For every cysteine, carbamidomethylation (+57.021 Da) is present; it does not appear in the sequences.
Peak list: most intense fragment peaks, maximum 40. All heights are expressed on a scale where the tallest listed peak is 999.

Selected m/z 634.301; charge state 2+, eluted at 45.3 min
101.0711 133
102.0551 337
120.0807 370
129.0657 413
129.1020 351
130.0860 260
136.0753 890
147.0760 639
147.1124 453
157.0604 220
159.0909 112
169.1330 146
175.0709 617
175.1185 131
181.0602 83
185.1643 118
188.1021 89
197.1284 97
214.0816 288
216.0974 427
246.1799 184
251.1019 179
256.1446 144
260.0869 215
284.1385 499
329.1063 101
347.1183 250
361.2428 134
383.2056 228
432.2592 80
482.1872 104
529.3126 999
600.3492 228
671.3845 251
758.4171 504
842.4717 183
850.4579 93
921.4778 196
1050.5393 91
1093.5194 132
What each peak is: y1 +K = 147.1124, y2 +V = 246.1799, y3 +W = 432.2592, y4 +P = 529.3126, y5 +A = 600.3492, y6 +A = 671.3845, y7 +S = 758.4171, y8 +Y = 921.4778, y10 +GD = 1093.5194, b2 +SS = 175.0709, b4 +GD = 347.1183, y1-H2O = 129.1020, y1-NH3 = 130.0860, b2-H2O = 157.0604, b3-H2O = 214.0816, b4-H2O = 329.1063, a2 = 147.0760, int. YS = 251.1019, int. PW-CO = 256.1446, int. SGD = 260.0869, int. PW = 284.1385, int. PWV = 383.2056, Imm-Y = 136.0753, Imm-W = 159.0909
Plausible peptides:
1) SSGDYSAAPWVK, probability 0.99
PTMs: none
Formula: C57H82N14O19
Monoisotopic mass: 1266.5881 Da
Backbone bonds with an ion: 9 of 11
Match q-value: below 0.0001
Source protein: VCBS repeat-containing protein (PANT1444_LOCUS15376, A0A7S0EZN5)

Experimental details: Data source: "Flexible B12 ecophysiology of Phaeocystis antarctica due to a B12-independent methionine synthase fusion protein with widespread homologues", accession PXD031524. The sample originates from Phaeocystis antarctica. Proteins were subjected to digestion with trypsin. The measurements were made on Q Exactive.